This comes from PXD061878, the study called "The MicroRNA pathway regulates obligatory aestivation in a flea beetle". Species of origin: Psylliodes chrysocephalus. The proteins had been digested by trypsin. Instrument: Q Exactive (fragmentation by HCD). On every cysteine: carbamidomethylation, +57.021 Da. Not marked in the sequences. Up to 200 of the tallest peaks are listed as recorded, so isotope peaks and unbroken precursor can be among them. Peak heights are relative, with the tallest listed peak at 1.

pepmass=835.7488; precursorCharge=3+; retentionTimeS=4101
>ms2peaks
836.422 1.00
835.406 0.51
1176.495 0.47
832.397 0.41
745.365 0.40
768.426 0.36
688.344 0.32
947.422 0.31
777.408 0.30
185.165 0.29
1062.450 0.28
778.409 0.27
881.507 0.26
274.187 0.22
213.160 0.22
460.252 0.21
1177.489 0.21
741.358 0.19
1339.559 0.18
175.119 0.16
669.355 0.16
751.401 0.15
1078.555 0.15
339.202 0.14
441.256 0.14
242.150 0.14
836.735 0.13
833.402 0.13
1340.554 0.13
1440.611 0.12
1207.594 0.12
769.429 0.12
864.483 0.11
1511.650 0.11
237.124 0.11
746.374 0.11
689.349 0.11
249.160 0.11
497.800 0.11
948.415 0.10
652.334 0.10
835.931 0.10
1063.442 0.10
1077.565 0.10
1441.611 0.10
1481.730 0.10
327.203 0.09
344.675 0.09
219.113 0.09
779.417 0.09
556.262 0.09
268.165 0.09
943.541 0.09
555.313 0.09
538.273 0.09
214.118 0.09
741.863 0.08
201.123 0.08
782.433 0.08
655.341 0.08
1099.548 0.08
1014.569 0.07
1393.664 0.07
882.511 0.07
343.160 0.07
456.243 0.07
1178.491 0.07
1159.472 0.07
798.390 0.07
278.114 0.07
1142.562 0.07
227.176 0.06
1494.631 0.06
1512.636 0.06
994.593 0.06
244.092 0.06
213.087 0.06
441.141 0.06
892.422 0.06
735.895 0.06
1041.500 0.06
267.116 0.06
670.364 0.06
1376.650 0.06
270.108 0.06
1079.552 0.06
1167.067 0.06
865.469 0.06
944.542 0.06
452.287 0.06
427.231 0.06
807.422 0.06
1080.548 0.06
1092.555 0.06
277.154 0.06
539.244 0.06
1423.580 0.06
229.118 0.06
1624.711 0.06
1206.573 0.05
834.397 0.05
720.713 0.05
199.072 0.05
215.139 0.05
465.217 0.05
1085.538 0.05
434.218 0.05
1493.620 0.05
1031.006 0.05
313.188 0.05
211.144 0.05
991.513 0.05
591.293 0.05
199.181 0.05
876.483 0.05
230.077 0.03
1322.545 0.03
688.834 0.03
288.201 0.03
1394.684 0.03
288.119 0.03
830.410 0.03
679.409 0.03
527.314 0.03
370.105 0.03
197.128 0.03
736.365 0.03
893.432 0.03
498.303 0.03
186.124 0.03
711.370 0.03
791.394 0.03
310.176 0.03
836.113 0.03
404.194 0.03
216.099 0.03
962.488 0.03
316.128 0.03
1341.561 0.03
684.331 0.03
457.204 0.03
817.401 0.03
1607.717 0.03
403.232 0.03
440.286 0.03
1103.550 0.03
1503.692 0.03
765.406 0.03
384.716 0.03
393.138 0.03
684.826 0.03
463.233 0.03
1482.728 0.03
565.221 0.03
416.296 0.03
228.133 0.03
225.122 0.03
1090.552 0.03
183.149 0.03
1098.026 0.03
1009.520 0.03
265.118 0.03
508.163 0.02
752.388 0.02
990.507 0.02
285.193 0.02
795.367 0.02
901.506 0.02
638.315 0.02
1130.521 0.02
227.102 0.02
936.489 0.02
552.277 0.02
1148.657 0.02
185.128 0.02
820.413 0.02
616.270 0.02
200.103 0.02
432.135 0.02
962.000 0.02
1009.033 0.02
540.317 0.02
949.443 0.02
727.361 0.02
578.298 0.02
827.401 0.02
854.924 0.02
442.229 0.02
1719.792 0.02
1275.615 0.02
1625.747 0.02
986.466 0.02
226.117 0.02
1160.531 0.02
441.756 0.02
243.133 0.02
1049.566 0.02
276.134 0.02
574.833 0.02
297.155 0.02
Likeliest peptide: IVENVNVIIATYNDDSGPMGEVR, probability 0.99
PTMs: none
Calculated monoisotopic mass: 2504.2217 Da
Error: +1.1 ppm
Matched intensity: 48%
Cleavages seen: 20 of 22
Protein's organism: Psylliodes chrysocephalus
Stretches of unproven order: I1-V2, E3-N4
Labelled peaks:
y_1+ 175.119
internal-IA 185.128
a_2+ 185.165
internal-NV-CO 186.124
internal-II-CO 199.181
internal-VE-CO 201.123
b_2+ 213.160
internal-NV 214.118
internal-EN-CO 216.099
internal-II 227.176
internal-VE 229.118
internal-ND 230.077
internal-TY-CO 237.124
internal-EN 244.092
internal-TY 265.118
y_2+ 274.187
internal-YN 278.114
internal-VNV 313.188
internal-NVI 327.203
internal-VEN 343.160
y_6++ 344.675
internal-YND 393.138
y_3+ 403.232
internal-NVNV 427.231
internal-NDDS 432.135
internal-NVII 440.286
internal-VENV 442.229
b_4+ 456.243
internal-ENVN 457.204
y_4+ 460.252
b_5+ 555.313
y_5+ 591.293
b_6-NH3+ 652.334
b_6+ 669.355
b_6+ M+1 670.364
y_6+ 688.344
y_6+ M+1 689.349
y_7-H2O+ 727.361
y_7+ 745.365
y_7+ M+1 746.374
b_7-NH3+ 751.401
b_7+ 768.426
b_7+ M+1 769.429
y_8+ 832.397
y_8+ M+1 833.402
b_8-NH3+ 864.483
b_8+ 881.507
b_8+ M+1 882.511
y_9+ 947.422
b_9+ 994.593
y_10+ 1062.450
b_11-H2O+ 1148.657
y_11-NH3+ 1159.472
y_11+ 1176.495
y_11+ M+1 1177.489
y_11+ M+2 1178.491
y_12-NH3+ 1322.545
y_12+ 1339.559
y_12+ M+1 1340.554
y_12+ M+2 1341.561
y_13-NH3+ 1423.580
y_13+ 1440.611
y_13+ M+1 1441.611
y_14-H2O+ 1493.620
y_14-NH3+ 1494.631
y_14+ 1511.650
y_15-NH3+ 1607.717
y_15+ 1624.711
y_16-H2O+ 1719.792